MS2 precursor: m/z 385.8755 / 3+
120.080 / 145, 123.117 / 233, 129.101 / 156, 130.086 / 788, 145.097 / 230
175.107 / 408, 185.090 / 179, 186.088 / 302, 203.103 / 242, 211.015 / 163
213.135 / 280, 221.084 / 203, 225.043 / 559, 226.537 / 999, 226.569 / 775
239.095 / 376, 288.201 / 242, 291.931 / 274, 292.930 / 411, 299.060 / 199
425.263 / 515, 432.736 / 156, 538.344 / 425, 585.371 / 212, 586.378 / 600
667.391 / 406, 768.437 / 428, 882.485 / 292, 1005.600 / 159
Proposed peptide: TTANTELHLR (0.99)
Molecular formula: C48H82N16O17 | Error: +0.2 ppm | Matched intensity: 34% | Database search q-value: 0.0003 | Order not shown by the fragments: L9-R10
Assignments: 288.201 [y2], 425.263 [y3], 213.135 [y3 2+], 538.344 [y4], 667.391 [y5], 768.437 [y6], 882.485 [y7], 203.103 [b2], 432.736 [y7-H2O 2+], 185.090 [b2-H2O], 175.107 [a2]

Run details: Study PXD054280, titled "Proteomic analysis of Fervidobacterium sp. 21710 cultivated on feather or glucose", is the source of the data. Recorded for this sample: organism: Fervidobacterium sp; strain: DSM 21710; genome: CP126500. Peptides were generated by digestion with trypsin. Spectrometer: Orbitrap Exploris 480.